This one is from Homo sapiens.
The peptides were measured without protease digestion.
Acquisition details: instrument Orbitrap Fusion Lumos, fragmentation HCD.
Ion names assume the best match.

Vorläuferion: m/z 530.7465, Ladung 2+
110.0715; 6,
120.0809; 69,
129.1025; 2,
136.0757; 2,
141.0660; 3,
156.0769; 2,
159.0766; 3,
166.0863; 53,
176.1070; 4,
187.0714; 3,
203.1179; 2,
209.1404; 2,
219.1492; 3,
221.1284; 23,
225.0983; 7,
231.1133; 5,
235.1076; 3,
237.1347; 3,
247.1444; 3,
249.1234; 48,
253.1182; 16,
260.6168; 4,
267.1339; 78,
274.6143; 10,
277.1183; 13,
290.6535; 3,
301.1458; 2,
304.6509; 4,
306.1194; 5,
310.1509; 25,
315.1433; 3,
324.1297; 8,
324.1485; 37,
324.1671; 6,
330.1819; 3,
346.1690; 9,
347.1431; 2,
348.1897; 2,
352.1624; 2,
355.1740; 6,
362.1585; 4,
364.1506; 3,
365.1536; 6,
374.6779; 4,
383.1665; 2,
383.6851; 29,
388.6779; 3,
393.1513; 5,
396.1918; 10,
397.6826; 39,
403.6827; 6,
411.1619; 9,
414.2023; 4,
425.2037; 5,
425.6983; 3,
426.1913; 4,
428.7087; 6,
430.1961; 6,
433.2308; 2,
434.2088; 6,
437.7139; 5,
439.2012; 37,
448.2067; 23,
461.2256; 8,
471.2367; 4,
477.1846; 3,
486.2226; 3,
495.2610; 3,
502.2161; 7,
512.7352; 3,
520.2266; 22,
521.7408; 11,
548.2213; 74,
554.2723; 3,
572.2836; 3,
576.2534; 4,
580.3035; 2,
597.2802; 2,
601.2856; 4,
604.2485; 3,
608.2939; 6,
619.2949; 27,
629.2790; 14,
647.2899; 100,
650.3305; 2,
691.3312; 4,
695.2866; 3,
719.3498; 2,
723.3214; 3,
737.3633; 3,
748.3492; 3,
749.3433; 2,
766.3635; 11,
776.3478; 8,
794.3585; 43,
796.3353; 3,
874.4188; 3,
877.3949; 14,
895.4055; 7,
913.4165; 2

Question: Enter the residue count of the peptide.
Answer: The peptide has 9 residues.

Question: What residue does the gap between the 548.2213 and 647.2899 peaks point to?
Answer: Measured gap 99.0686 versus residue mass 99.0684: a match to valine (V).

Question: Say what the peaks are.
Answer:
  166.0863 y(1) +F
  267.1339 y(2) +T
  414.2023 y(3) +F
  650.3305 y(5) +HV
  737.3633 y(6) +S
  874.4188 y(7) +H
  437.7139 y(7)^2+
  187.0714 b(2) +AD
  324.1297 b(3) +H
  411.1619 b(4) +S
  548.2213 b(5) +H
  274.6143 b(5)^2+
  647.2899 b(6) +V
  324.1485 b(6)^2+
  794.3585 b(7) +F
  397.6826 b(7)^2+
  895.4055 b(8) +T
  448.2067 b(8)^2+
  249.1234 y(2)-H2O
  396.1918 y(3)-H2O
  495.2610 y(4)-H2O
  719.3498 y(6)-H2O
  428.7087 y(7)-H2O^2+
  486.2226 y(8)-H2O^2+
  306.1194 b(3)-H2O
  393.1513 b(4)-H2O
  629.2790 b(6)-H2O
  315.1433 b(6)-H2O^2+
  776.3478 b(7)-H2O
  388.6779 b(7)-H2O^2+
  877.3949 b(8)-H2O
  439.2012 b(8)-H2O^2+
  159.0766 a(2)
  383.1665 a(4)
  520.2266 a(5)
  619.2949 a(6)
  766.3635 a(7)
  521.7408 parent-H2O^2+
  209.1404 int(HV-CO)
  219.1492 int(VF-CO)
  225.0983 int(HS)
  237.1347 int(HV)
  247.1444 int(VF)
  324.1671 int(SHV)
  330.1819 int(VFT-H2O)
  348.1897 int(VFT)
  362.1585 int(HSH)
  461.2256 int(HSHV)
  471.2367 int(SHVF)
  477.1846 int(DHSH)
  110.0715 imm. H
  120.0809 imm. F

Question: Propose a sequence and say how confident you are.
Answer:
1. ADHSHVFTF, probability 99%

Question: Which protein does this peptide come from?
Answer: Alkaline phosphatase, tissue-nonspecific isozyme (ALPL, P05186), residues 377 to 385.